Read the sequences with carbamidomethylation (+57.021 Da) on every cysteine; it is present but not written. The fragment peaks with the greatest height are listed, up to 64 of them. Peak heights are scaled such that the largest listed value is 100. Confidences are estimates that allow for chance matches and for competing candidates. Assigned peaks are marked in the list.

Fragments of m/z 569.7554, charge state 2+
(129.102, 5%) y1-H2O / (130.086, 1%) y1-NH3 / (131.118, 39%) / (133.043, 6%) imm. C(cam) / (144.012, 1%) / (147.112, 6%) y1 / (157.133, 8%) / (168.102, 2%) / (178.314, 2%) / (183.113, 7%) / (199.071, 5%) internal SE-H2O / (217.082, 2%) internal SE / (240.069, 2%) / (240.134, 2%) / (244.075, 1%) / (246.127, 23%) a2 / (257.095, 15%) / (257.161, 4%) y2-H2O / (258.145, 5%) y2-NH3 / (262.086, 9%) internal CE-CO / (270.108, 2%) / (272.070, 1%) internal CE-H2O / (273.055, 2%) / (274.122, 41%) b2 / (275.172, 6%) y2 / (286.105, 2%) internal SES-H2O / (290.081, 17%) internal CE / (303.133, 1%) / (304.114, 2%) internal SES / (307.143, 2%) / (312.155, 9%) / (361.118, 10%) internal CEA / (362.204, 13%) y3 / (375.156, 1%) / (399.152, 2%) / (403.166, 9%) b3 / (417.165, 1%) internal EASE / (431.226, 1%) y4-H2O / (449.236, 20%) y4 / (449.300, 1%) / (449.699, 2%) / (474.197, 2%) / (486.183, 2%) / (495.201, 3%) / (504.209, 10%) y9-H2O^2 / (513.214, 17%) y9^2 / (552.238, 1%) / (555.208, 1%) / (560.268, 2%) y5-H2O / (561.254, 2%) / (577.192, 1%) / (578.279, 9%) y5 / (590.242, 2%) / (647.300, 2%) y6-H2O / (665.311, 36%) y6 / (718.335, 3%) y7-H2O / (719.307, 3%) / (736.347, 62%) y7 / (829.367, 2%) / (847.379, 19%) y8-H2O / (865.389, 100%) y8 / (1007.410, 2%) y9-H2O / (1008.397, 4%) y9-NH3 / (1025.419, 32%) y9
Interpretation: LCEASESSQK [0.99]
Mods: only the fixed ones; Calculated mass: 1137.4972 Da; Precursor mass error: -0.8 ppm; Bond coverage: 9 of 9; Precursor neutral mass: 1137.496 Da

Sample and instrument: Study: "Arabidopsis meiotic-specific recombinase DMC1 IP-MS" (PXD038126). Sample origin: Arabidopsis thaliana. The study searched for regulators of the meiotic recombinase DMC1 stability in Arabidopsis by anti-FLAG immunoprecipitation-mass spectrometry of DMC1-FLAG transgenic plants, with empty-vector (FLAG) plants used to remove background interactors. Candidate interactors were analysed for GO enrichment and DMC1 ubiquitination sites were mapped. Digest: trypsin. Tandem mass spectra were obtained on Orbitrap Fusion Lumos by means of HCD fragmentation.